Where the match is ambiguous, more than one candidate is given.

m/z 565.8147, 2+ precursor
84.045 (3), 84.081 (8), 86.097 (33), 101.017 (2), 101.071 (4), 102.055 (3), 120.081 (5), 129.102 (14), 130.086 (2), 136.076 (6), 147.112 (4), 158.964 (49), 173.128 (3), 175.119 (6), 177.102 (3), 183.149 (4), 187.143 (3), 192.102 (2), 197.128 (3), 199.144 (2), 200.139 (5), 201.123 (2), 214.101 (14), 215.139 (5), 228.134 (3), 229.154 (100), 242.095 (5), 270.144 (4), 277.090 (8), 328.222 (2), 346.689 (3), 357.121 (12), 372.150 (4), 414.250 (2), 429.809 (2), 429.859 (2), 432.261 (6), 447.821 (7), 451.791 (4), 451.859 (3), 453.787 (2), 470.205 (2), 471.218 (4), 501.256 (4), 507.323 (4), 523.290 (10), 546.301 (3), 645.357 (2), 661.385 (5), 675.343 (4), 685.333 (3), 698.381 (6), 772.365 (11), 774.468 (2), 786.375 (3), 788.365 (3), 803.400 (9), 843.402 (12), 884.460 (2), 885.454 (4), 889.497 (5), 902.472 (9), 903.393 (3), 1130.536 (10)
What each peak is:
mz,ion
84.045,immonium E-H2O
84.081,immonium K-NH3
86.097,immonium L/I
101.071,immonium Q
102.055,immonium E
120.081,immonium F
177.102,a2
229.154,y2
328.222,y3
372.150,int(NEQ)
414.250,b4-H2O
432.261,b4
471.218,int(VNEQ)
546.301,b5
675.343,b6
786.375,b7-NH3
803.400,b7
884.460,b8-H2O
902.472,b8
ID: GFKVNEQVPI 0.99
Calculated monoisotopic mass: 1129.6132 Da
Backbone bonds with an ion: 5 of 9
Protein match: Uncharacterized protein (NCAV_1162, A0A2K5ARU7)
Location: 155-164
Organism: Candidatus Nitrosocaldus
Cleavage: one end was not made by the enzyme
Order taken from the database: G1-V4, P9-I10

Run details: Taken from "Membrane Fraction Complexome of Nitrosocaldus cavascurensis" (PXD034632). The biological source of the sample is Candidatus Nitrosocaldus cavascurensis. Conditions of this sample: material: cell membrane fraction; medium: freshwater medium with 1 mM ammonium chloride and 1 mM pyruvate; setting: bioreactor batch culture at 68 °C, pH 7.0; extract: n-dodecyl-beta-D-maltoside solubilized membrane proteins, blue-native PAGE gel bands. Cleavage enzyme: trypsin. What were the spectra measured on? Q Exactive HF. Processing: isotope clusters collapsed and converted to charge 1; other peaks left as measured.